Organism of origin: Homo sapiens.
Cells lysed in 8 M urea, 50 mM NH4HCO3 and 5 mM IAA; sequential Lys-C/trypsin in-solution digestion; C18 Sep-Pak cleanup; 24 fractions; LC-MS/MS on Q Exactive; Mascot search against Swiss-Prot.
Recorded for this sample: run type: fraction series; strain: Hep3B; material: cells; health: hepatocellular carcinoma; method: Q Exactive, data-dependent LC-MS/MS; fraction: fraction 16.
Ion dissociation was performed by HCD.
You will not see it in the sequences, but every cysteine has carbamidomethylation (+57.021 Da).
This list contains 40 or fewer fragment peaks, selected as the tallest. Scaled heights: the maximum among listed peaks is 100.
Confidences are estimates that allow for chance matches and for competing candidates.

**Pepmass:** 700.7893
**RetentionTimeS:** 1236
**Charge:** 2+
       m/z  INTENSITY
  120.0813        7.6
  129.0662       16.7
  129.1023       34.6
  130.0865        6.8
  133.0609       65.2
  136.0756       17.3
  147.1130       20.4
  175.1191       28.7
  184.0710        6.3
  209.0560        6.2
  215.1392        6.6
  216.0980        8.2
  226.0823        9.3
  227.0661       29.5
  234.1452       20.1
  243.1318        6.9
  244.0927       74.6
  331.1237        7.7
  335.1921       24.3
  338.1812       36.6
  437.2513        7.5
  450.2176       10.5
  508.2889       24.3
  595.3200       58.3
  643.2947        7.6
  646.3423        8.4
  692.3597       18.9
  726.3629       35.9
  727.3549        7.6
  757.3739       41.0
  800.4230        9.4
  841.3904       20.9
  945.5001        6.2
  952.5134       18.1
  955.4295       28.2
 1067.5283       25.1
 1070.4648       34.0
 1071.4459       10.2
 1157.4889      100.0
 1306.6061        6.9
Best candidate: DQSDNDMSAVYR (0.99)
Calculated mass: 1399.5674 Da; Mass error: -2.4 ppm; Matched intensity: 57%; Backbone bonds with an ion: 10 of 11; Protein match: Cytokine-like nuclear factor N-PAC (GLYR1, Q49A26); Location: 538-549; Species: Homo sapiens; Neutral mass: 1399.564 Da; Order not shown by the fragments: D1-Q2
Interpreted peaks: 175.1191 = y1, 338.1812 = y2, 437.2513 = y3, 508.2889 = y4, 595.3200 = y5, 726.3629 = y6, 841.3904 = y7, 955.4295 = y8, 1070.4648 = y9, 1157.4889 = y10, 244.0927 = b2, 331.1237 = b3, 226.0823 = b2-H2O, 227.0661 = b2-NH3, 216.0980 = a2, 136.0756 = Y immonium